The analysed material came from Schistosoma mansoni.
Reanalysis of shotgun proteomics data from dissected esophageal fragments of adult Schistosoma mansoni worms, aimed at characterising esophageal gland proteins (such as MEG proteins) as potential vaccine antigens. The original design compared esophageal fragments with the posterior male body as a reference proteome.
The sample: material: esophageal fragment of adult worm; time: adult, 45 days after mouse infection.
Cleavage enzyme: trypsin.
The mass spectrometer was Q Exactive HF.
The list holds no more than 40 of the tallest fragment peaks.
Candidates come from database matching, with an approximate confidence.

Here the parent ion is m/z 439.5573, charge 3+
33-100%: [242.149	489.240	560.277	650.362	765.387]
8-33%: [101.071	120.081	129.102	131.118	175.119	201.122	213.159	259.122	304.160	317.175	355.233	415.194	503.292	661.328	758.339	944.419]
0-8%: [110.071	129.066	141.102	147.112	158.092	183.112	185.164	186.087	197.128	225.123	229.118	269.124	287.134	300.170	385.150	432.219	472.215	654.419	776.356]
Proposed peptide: LQLWDTAGQER
Chance of being right: 0.35
Other candidates: IQIWDTAGQER (0.30); LQIWDTAGQER (0.30)
Leucine and isoleucine cannot be told apart here.
Neutral mass: 1315.650 Da
Identified fragments, taking the likeliest candidate: 101.07 immonium Q, 129.07 AG internal, 158.09 y1-NH3+, 175.12 y1+, 186.09 GQ internal, 225.12 b2-NH3+, 242.15 b2+, 287.13 y2-NH3+, 300.17 LW internal, 304.16 y2+, 355.23 b3+, 415.19 y3-NH3+, 432.22 y3+, 472.22 y4-NH3+, 489.24 y4+, 560.28 y5+, 661.33 y6+, 758.34 y7-H2O+, 776.36 y7+, 944.42 y8-H2O+